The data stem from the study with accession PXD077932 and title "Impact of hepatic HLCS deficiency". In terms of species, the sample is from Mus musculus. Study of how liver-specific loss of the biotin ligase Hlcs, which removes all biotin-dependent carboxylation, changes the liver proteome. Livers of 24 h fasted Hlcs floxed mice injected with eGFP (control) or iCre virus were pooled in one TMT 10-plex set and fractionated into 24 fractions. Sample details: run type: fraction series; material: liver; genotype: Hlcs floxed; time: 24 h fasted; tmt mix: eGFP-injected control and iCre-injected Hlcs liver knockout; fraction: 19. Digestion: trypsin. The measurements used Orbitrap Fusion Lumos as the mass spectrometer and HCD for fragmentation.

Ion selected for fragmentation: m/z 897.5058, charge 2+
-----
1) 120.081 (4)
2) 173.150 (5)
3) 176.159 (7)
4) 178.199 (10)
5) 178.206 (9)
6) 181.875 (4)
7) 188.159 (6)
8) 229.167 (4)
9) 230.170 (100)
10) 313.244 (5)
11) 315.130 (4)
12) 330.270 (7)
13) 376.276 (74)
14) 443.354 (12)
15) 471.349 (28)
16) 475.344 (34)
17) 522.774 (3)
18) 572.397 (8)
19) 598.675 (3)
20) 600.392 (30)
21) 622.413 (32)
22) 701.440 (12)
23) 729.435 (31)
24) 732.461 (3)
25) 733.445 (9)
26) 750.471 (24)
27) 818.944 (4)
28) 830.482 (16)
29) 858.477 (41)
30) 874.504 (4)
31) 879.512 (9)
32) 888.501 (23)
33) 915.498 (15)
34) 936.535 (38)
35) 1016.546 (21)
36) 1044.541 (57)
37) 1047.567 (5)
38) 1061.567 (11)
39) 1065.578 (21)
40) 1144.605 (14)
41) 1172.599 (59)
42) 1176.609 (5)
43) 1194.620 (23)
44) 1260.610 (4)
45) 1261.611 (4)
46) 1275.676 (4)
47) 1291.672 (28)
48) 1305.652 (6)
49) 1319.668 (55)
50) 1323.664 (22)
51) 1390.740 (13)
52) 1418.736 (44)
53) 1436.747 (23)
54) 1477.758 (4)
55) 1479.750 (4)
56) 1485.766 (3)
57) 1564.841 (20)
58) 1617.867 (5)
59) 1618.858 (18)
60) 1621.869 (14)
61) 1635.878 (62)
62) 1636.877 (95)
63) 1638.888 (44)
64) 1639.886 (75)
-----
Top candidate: K(tmt)LEEEGEQFVK(tmt) (prob. 99%)
PTMs: a TMT 6/10/11-plex tag on K1 and a TMT 6/10/11-plex tag on K11 | Calculated mass: 1792.9977 Da | Matched intensity: 69% | Bond coverage: 10 of 10 | Precursor neutral mass: 1792.997 Da | Stretches of unproven order: none
Interpreted peaks:
-----
1) 120.081 (4) imm F
2) 173.150 (5) ?
3) 176.159 (7) ?
4) 178.199 (10) ?
5) 178.206 (9) ?
6) 181.875 (4) ?
7) 188.159 (6) ?
8) 229.167 (4) ?
9) 230.170 (100) cleaved tag
10) 313.244 (5) ?
11) 315.130 (4) internal GEQ
12) 330.270 (7) a1
13) 376.276 (74) y1
14) 443.354 (12) a2
15) 471.349 (28) b2
16) 475.344 (34) y2
17) 522.774 (3) b7^2+
18) 572.397 (8) a3
19) 598.675 (3) ?
20) 600.392 (30) b3
21) 622.413 (32) y3
22) 701.440 (12) a4
23) 729.435 (31) b4
24) 732.461 (3) y4-H2O
25) 733.445 (9) y4-NH3
26) 750.471 (24) y4
27) 818.944 (4) ?
28) 830.482 (16) a5
29) 858.477 (41) b5
30) 874.504 (4) ?
31) 879.512 (9) y5
32) 888.501 (23) precursor-H2O^2+
33) 915.498 (15) b6
34) 936.535 (38) y6
35) 1016.546 (21) a7
36) 1044.541 (57) b7
37) 1047.567 (5) y7-H2O
38) 1061.567 (11) ?
39) 1065.578 (21) y7
40) 1144.605 (14) a8
41) 1172.599 (59) b8
42) 1176.609 (5) y8-H2O
43) 1194.620 (23) y8
44) 1260.610 (4) ?
45) 1261.611 (4) ?
46) 1275.676 (4) ?
47) 1291.672 (28) a9
48) 1305.652 (6) y9-H2O
49) 1319.668 (55) b9
50) 1323.664 (22) y9
51) 1390.740 (13) a10
52) 1418.736 (44) b10
53) 1436.747 (23) y10
54) 1477.758 (4) ?
55) 1479.750 (4) ?
56) 1485.766 (3) ?
57) 1564.841 (20) ?
58) 1617.867 (5) ?
59) 1618.858 (18) ?
60) 1621.869 (14) ?
61) 1635.878 (62) ?
62) 1636.877 (95) ?
63) 1638.888 (44) ?
64) 1639.886 (75) ?
-----